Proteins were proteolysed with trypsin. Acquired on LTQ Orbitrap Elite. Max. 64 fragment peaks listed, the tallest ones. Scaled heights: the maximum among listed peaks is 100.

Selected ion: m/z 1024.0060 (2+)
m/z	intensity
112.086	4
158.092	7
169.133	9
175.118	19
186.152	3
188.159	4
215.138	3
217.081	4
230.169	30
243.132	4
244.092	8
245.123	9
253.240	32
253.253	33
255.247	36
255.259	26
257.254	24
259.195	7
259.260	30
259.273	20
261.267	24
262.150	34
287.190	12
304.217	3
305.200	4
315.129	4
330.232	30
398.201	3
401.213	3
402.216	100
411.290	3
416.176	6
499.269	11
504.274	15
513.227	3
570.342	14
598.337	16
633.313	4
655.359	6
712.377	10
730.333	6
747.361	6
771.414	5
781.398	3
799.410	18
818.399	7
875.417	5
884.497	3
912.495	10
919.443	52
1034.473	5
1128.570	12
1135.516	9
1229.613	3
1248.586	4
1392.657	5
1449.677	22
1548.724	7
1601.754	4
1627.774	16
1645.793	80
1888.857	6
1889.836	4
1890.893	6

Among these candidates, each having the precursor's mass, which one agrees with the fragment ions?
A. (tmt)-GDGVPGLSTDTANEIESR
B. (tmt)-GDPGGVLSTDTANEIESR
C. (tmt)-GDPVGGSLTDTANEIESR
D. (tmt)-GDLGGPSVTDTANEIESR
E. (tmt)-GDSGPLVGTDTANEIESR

It's C: (tmt)-GDPVGGSLTDTANEIESR.

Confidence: near certain
Peak labels: Imm-R-NH3 at 112.09 | y1-NH3 at 158.09 | y1 at 175.12 | internal-LT at 215.14 | internal-TD at 217.08 | cleaved tag at 230.17 | internal-EI at 243.13 | internal-NE at 244.09 | y2-NH3 at 245.12 | a1 at 259.20 | y2 at 262.15 | b1 at 287.19 | internal-ANE at 315.13 | internal-PVGGS at 398.20 | b2 at 402.22 | internal-TANE at 416.18 | b3 at 499.27 | y4 at 504.27 | a4 at 570.34 | b4 at 598.34 | y5 at 633.31 | b5 at 655.36 | b6 at 712.38 | y6-NH3 at 730.33 | y6 at 747.36 | a7 at 771.41 | b7-H2O at 781.40 | b7 at 799.41 | y7 at 818.40 | a8 at 884.50 | b8 at 912.50 | y8 at 919.44 | y9 at 1034.47 | b10 at 1128.57 | y10 at 1135.52 | b11 at 1229.61 | y13 at 1392.66 | y14 at 1449.68 | y16-H2O at 1627.77 | y16 at 1645.79